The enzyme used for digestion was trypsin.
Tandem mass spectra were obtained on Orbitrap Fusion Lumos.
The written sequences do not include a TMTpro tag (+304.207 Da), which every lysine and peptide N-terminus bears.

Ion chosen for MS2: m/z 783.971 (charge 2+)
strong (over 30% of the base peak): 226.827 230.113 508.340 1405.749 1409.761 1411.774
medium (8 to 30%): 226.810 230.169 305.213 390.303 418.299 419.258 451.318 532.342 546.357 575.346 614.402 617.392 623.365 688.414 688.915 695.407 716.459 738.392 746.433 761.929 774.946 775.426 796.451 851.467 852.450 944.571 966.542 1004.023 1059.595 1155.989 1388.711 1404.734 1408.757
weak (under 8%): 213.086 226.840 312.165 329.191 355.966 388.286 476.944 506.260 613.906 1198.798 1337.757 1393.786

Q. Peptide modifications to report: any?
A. Yes, it carries deamidation on N7.

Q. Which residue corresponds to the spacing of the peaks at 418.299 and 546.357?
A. Observed 128.058, residue mass 128.059, matched to glutamine (Q).

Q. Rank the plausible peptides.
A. LQAVLDN[+0.9840]GK
Reliability: 99%
Next best: nothing close

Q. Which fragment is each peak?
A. y1 451.318, y2 508.340, y3 623.365, y4 738.392, b1 418.299, b2 546.357, b3 617.392, b4 716.459, b6 944.571, b7 1059.595, a1 390.303, whole tag 305.213

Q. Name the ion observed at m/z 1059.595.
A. What appears at m/z 1059.595 is b7, namely the first 7 residues (LQAVLDN), charge 1+.

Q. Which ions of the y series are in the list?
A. y1, y2, y3 and y4.

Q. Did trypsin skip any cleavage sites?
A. No missed sites.

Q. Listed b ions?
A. b1, b2, b3, b4, b6 and b7.